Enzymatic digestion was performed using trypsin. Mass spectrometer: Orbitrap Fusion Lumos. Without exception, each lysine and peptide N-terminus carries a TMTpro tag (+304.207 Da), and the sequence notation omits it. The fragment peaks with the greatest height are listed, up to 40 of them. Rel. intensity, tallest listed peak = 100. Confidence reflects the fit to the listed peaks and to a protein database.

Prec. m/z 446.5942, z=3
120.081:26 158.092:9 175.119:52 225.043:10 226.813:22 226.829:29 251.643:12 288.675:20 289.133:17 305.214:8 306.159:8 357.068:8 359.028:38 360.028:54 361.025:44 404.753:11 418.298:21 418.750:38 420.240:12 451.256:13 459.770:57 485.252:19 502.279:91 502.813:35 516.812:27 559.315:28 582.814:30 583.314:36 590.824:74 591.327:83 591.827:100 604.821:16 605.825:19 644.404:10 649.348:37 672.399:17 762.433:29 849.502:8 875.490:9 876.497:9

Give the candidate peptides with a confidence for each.
1. DRLFPVMR, 0.99

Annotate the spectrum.
F immonium (120.081); y1-NH3+ (158.092); y1+ (175.119); y4++ (251.643); b2++ (288.675); y2-NH3+ (289.133); cleaved tag (305.214); y2+ (306.159); b4++ (418.750); b1+ (420.240); y7-NH3++ (451.256); y7++ (459.770); y4-NH3+ (485.252); y4+ (502.279); b6++ (516.812); b2-NH3+ (559.315); y5+ (649.348); b3-NH3+ (672.399); y6+ (762.433)

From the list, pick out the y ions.
y1, y2, y4, y5, y6 and y7.

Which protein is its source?
Uncharacterized protein (Bd1012, Q6MP53), residues 204 to 211.

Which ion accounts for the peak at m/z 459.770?
m/z: 459.770 | Ion: y7++ | Description: the last 7 residues (RLFPVMR), charge 2+